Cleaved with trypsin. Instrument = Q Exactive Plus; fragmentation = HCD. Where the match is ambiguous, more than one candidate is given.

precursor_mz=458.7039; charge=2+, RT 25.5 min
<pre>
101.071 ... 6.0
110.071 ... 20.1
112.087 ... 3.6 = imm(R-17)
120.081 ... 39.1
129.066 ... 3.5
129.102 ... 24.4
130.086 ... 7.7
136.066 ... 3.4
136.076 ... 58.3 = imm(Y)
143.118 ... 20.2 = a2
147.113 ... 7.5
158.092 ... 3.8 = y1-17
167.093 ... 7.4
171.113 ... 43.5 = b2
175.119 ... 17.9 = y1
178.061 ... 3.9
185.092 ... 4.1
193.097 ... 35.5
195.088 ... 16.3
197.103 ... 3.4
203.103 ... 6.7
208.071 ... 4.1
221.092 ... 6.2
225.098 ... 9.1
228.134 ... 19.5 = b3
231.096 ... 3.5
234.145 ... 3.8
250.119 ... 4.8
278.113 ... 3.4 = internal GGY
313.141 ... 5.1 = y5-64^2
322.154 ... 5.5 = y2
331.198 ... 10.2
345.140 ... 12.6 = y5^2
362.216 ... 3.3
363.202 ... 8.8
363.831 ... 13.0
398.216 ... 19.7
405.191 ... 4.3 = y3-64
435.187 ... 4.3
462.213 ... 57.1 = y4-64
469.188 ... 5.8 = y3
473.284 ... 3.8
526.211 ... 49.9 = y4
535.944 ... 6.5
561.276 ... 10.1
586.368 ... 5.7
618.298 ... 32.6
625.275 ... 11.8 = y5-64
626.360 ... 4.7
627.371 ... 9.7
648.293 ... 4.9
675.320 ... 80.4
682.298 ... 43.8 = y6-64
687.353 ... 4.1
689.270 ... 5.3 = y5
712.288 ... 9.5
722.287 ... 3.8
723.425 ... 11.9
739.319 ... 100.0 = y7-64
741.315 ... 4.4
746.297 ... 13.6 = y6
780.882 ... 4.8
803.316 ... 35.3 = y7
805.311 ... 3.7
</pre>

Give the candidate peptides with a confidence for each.
LGGYGM(ox)M(ox)R
How sure: 99%

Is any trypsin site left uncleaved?
None.